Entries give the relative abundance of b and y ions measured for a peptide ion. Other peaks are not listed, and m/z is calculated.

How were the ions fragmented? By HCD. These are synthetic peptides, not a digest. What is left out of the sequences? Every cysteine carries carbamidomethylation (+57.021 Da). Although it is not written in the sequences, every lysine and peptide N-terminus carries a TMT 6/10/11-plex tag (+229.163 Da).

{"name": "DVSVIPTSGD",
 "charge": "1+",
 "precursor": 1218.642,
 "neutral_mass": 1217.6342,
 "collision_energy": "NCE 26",
 "ms2": [[1085.604, 3, "b9"], [1028.583, 4, "b8"], [941.551, 4, "b7"], [840.503, 1, "b6"], [743.450, 100, "b5"], [630.366, 27, "b4"], [589.283, 2, "y6"], [531.298, 5, "b3"], [476.199, 5, "y5"], [444.266, 4, "b2"], [345.197, 2, "b1"]]}

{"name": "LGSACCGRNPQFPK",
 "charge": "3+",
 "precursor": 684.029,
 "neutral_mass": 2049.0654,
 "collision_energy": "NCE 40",
 "ms2": [[1205.572, 2, "b9"], [1091.529, 4, "b8"], [959.551, 6, "y6"], [935.428, 8, "b7"], [878.406, 9, "b6"], [854.416, 15, "y13++"], [845.508, 24, "y5"], [825.906, 3, "y12++"], [789.379, 5, "b12++"], [782.390, 2, "y11++"], [748.456, 4, "y4"], [718.376, 22, "b5"], [715.845, 14, "b11++"], [666.856, 2, "y9++"], [620.397, 27, "y3"], [603.289, 8, "b9++"], [586.841, 4, "y8++"], [558.345, 15, "b4"], [546.268, 16, "b8++"], [487.308, 12, "b3"], [473.328, 100, "y2"], [400.276, 9, "b2"], [376.276, 34, "y1"], [343.254, 20, "b1"], [237.168, 4, "y2++"]]}

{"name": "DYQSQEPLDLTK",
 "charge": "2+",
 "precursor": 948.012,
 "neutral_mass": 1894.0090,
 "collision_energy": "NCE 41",
 "ms2": [[1305.616, 8, "b9"], [1259.704, 2, "y9"], [1190.589, 2, "b8"], [1172.672, 1, "y8"], [1077.505, 3, "b7"], [1044.614, 3, "y7"], [980.452, 29, "b6"], [915.571, 31, "y6"], [851.410, 32, "b5"], [818.518, 4, "y5"], [723.351, 29, "b4"], [636.319, 53, "b3"], [590.407, 45, "y3"], [508.260, 45, "b2"], [477.323, 32, "y2"], [376.276, 44, "y1"], [345.197, 100, "b1"]]}

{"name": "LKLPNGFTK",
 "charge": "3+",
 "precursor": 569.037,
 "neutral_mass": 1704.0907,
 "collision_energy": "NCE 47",
 "ms2": [[1005.593, 6, "y7"], [892.509, 53, "y6"], [813.596, 11, "b3"], [795.456, 15, "y5"], [700.512, 32, "b2"], [681.413, 26, "y4"], [624.392, 13, "y3"], [541.360, 13, "b6++"], [512.850, 18, "b5++"], [477.323, 61, "y2"], [407.302, 28, "b3++"], [376.276, 100, "y1"], [350.760, 80, "b2++"], [343.254, 72, "b1"]]}

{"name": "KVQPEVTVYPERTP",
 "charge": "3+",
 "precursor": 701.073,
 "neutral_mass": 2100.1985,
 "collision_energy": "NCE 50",
 "ms2": [[1287.658, 3, "y11"], [1190.605, 2, "y10"], [1061.563, 3, "y9"], [1040.651, 5, "b5"], [962.494, 4, "y8"], [861.446, 4, "y7"], [814.555, 12, "b3"], [762.378, 8, "y6"], [686.497, 11, "b2"], [620.887, 7, "b7++"], [599.315, 20, "y5"], [587.428, 43, "b1"], [570.363, 16, "b6++"], [520.829, 81, "b5++"], [502.262, 10, "y4"], [456.308, 5, "b4++"], [407.781, 100, "b3++"], [373.219, 22, "y3"], [343.752, 39, "b2++"], [300.161, 2, "y5++"], [294.218, 78, "b1++"], [217.118, 10, "y2"], [116.071, 24, "y1"]]}